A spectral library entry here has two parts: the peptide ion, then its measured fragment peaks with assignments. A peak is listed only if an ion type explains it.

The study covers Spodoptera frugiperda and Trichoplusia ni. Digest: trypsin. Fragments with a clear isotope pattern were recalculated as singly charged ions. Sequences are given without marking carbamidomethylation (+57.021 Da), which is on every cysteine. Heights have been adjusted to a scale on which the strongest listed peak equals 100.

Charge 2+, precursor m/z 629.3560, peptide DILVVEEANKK
129.102 31 y1-H2O
130.086 12 y1-NH3
147.113 19 y1
171.149 5 int(VV-CO)
185.165 21 int(LV-CO)
199.144 4 int(VV)
201.123 100 a2
213.160 13 int(LV)
229.118 91 b2
243.147 8 int(NK)
275.208 7 y2
328.187 3 int(VVE)
330.128 3 int(EEA)
342.202 46 b3
358.162 5 int(VEE)
372.224 4 y3-NH3
389.251 9 y3
429.197 3 int(VEEA)
441.272 8 b4
460.288 10 y4
589.330 10 y5
700.361 6 y6-H2O
718.373 22 y6
800.417 6 y7-NH3
817.441 55 y7
899.486 5 y8-NH3
916.510 28 y8
1029.593 17 y9
Match confidence: 0.99

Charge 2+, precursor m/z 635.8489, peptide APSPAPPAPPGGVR
129.102 13 int(GV-CO)
141.102 12 a2
157.097 2 int(GV)
169.097 15 b2
175.119 7 y1
185.092 6 int(PS)
195.113 2 int(PP)
238.119 6 b3-H2O
256.129 9 b3
266.151 4 int(PAP)
325.187 2 a4
353.183 6 b4
375.717 6 y8^2+
565.311 2 y6-NH3
582.336 17 y6
653.375 3 y7
750.428 17 y8
830.455 3 y9-NH3
847.479 100 y9
918.516 5 y10
1015.569 9 y11
1102.601 11 y12
Match confidence: 0.99

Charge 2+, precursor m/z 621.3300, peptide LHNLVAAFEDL
110.072 15 Imm-H
120.081 100 Imm-F
132.102 39 y1
191.118 10 int(AF-CO)
219.113 8 int(AF)
223.156 4 a2
227.067 9 int(ED-H2O)
228.135 6 int(NL)
229.118 10 y2-H2O
245.077 8 int(ED)
247.129 32 y2
249.123 13 int(FE-CO)
251.150 30 b2
252.109 8 int(HN)
277.117 24 int(FE)
327.203 4 int(NLV)
347.182 4 b3-H2O
348.156 4 int(AFE)
358.160 3 y3-H2O
365.193 34 b3
392.145 14 int(FED)
450.283 6 a4
464.259 7 int(HNLV)
478.278 22 b4
577.346 16 b5
648.383 18 b6
691.427 8 a7
719.419 27 b7
866.488 6 b8
Match confidence: 0.99

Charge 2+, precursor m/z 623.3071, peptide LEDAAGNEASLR
115.087 2 int(AA-CO)
129.066 3 int(AG)
143.081 2 int(AA)
158.092 4 y1-NH3
159.077 9 int(AS)
175.119 31 y1
187.071 14 int(DA)
215.139 91 a2
217.081 2 int(ED-CO)
227.066 5 int(ED-H2O)
243.134 45 b2
244.094 3 int(NE)
245.077 11 int(ED)
258.109 12 int(DAA)
271.175 3 y2-NH3
288.203 5 y2
298.103 11 int(EDA-H2O)
315.130 3 int(NEA)
316.113 11 int(EDA)
358.161 45 b3
358.208 4 y3-NH3
372.150 3 int(AGNE)
375.235 12 y3
387.150 5 int(EDAA)
401.204 5 a4
429.197 6 b4
446.272 31 y4
575.315 14 y5
672.330 3 y6-NH3
689.357 15 y6
729.355 8 y7-NH3
746.378 100 y7
800.390 4 y8-NH3
817.415 75 y8
888.452 52 y9
985.468 3 y10-H2O
986.457 7 y10-NH3
1003.480 98 y10
1114.509 7 y11-H2O
1132.521 16 y11
Match confidence: 0.99

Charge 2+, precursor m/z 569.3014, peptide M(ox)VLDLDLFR
112.087 3 Imm-R-NH3
120.081 33 Imm-F
158.092 6 y1-NH3
175.119 33 y1
183.113 7 b2-CH4SO
185.165 19 int(VL-CO)
201.124 7 int(LD-CO)
213.160 7 int(VL)
219.116 100 a2
229.118 8 int(LD)
247.111 22 b2
296.197 9 b3-CH4SO
305.161 9 y2-NH3
322.187 7 y2
342.202 3 int(LDL)
344.147 7 int(DLD)
360.195 7 b3
435.272 40 y3
457.230 8 int(LDLD)
550.299 15 y4
663.383 41 y5
778.410 43 y6
891.494 61 y7
990.560 8 y8
Match confidence: 0.99